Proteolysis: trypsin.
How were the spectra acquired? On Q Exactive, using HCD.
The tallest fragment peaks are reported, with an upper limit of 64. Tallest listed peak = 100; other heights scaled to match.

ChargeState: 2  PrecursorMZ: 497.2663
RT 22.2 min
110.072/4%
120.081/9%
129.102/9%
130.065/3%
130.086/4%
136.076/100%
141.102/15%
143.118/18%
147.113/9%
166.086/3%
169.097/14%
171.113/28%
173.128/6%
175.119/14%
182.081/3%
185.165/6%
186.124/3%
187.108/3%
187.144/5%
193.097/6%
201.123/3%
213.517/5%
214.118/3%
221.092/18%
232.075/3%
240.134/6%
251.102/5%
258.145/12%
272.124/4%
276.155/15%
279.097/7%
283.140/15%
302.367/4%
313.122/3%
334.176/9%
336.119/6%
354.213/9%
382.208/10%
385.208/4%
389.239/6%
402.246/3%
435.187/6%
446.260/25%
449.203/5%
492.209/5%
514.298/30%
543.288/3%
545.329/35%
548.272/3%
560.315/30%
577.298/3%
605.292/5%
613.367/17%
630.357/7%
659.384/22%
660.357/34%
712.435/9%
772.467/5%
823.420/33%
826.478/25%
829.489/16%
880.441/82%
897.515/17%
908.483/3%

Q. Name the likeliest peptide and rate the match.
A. LGYDVGIEK [0.99]

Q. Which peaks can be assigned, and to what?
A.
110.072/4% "unknown"
120.081/9% "unknown"
129.102/9% "y1-H2O"
130.065/3% "unknown"
130.086/4% "y1-NH3"
136.076/100% "imm Y"
141.102/15% "unknown"
143.118/18% "a2"
147.113/9% "y1"
166.086/3% "unknown"
169.097/14% "unknown"
171.113/28% "b2"
173.128/6% "unknown"
175.119/14% "unknown"
182.081/3% "unknown"
185.165/6% "unknown"
186.124/3% "unknown"
187.108/3% "unknown"
187.144/5% "unknown"
193.097/6% "internal-GY-CO"
201.123/3% "unknown"
213.517/5% "unknown"
214.118/3% "unknown"
221.092/18% "internal-GY"
232.075/3% "unknown"
240.134/6% "unknown"
251.102/5% "internal-YD-CO"
258.145/12% "y2-H2O"
272.124/4% "internal-DVG"
276.155/15% "y2"
279.097/7% "internal-YD"
283.140/15% "unknown"
302.367/4% "unknown"
313.122/3% "unknown"
334.176/9% "b3"
336.119/6% "internal-GYD"
354.213/9% "unknown"
382.208/10% "unknown"
385.208/4% "internal-DVGI"
389.239/6% "y3"
402.246/3% "unknown"
435.187/6% "internal-GYDV"
446.260/25% "y4"
449.203/5% "b4"
492.209/5% "unknown"
514.298/30% "unknown"
543.288/3% "unknown"
545.329/35% "y5"
548.272/3% "b5"
560.315/30% "unknown"
577.298/3% "a6"
605.292/5% "b6"
613.367/17% "unknown"
630.357/7% "unknown"
659.384/22% "unknown"
660.357/34% "y6"
712.435/9% "unknown"
772.467/5% "unknown"
823.420/33% "y7"
826.478/25% "unknown"
829.489/16% "unknown"
880.441/82% "y8"
897.515/17% "unknown"
908.483/3% "unknown"

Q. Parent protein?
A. NAD(P) transhydrogenase subunit alpha part 1 (pntA_2, A0A378K2X0), residues 28 to 36; the same sequence is also encoded elsewhere (other genes: 3).

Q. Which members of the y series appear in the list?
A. y1, y2, y3, y4, y5, y6, y7 and y8.